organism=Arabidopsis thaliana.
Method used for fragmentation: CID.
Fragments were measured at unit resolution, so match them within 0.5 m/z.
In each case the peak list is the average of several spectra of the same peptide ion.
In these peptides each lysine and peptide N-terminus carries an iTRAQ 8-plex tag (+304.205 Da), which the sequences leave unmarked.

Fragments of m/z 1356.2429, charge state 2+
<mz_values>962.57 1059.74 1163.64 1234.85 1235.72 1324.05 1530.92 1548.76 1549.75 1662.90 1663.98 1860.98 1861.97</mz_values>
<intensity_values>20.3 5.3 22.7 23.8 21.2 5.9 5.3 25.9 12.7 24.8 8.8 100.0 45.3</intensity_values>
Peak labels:
mz,ion
962.57,y6-NH3
1163.64,y8
1234.85,y9
1530.92,b11-H2O
1548.76,b11
1549.75,b11 M+1
1860.98,b14
1861.97,b14 M+1
Interpretation: LTPEEMTELEAIAQPGFVK (0.60)